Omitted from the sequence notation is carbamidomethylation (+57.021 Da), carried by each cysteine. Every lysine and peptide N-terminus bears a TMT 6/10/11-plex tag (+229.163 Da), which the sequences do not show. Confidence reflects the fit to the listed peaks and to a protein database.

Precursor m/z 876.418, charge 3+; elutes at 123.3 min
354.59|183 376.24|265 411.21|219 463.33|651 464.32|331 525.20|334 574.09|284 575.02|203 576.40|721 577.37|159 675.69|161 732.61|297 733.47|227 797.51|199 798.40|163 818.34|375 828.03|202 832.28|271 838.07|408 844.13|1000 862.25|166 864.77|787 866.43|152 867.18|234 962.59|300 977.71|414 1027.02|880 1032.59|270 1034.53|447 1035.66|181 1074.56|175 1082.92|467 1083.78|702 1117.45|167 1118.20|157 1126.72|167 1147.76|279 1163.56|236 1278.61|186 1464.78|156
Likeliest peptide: SHNAS(ph)IIDMGEESENQLSK
Chance of being right: 0.85
Also possible: S(ph)HNASIIDMGEESENQLSK, 0.15
Same sequence; the site is what is uncertain.
PTMs: phosphorylation on S5
Molecular formula: C100[13C]8H178N27[15N]2O42PS
Explained intensity: 58%
Bonds covered: 9 of 18
Protein: Calcium-dependent secretion activator 1 (Cadps, Q80TJ1)
Location: 371-389
Observed mass: 2626.232 Da
Order not fixed by the main ion series: S1-I7, D8-M9, G10-E11, S13-E14
Fragment annotation (first sequence):
* 354.59 = b5-H3PO4++
* 376.24 = y1
* 411.21 = b6-H3PO4++
* 463.33 = y2
* 525.20 = b8-H3PO4++
* 576.40 = y3
* 577.37 = y3 isotope
* 675.69 = y10++
* 732.61 = b11++ or y11-NH3++
* 797.51 = b12++
* 818.34 = y5
* 832.28 = b13-NH3++ or b13-H2O++
* 844.13 = precursor-H3PO4+++
* 962.59 = b15++
* 977.71 = b16-H3PO4++
* 1032.59 = b7
* 1034.53 = y7
* 1035.66 = y7 isotope
* 1082.92 = b17++
* 1117.45 = b18-H2O++
* 1126.72 = b18++
* 1163.56 = y8
* 1278.61 = b9

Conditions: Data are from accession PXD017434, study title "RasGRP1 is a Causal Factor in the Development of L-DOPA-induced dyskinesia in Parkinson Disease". The sample derives from Mus musculus. Sample details: material: striatum; treatment: L-DOPA; extract: phosphopeptide enrichment (Fe-NTA). Enzyme used for proteolysis: trypsin. Spectra were acquired by CID fragmentation; the instrument was Orbitrap Fusion. MS2 resolution: low (0.5 m/z tolerance).